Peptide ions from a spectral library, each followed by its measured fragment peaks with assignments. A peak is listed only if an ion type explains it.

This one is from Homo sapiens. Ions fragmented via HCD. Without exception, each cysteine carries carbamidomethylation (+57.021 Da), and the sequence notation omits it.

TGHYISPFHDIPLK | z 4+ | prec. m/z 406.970
110.0720; 999 <immonium H>,
147.1133; 854 <y1>,
129.1029; 760 <y1-H2O>,
120.0815; 750 <immonium F>,
136.0762; 663 <immonium Y>,
195.0886; 632 <int GH>,
130.0868; 607 <y1-NH3>,
357.2513; 561 <y3>,
296.1372; 385 <b3>,
253.0943; 285 <int HD>,
483.7741; 233 <y8^2>,
497.2125; 227 <int PFHD>,
167.0931; 206 <int GH-CO>,
278.1257; 201 <b3-H2O>,
578.7675; 194 <b10^2 iso1>,
358.1516; 191 <int GHY>,
527.2927; 167 <y9^2>,
366.1776; 165 <int HDI>,
470.3359; 164 <y4>,
361.7146; 152 <y6^2>,
578.2640; 151 <b10^2>,
441.1859; 151 <b4-H2O>,
260.1978; 145 <y2>,
585.3584; 143 <y5>,
722.4233; 138 <y6>,
459.2001; 138 <b4>
Estimated confidence: confident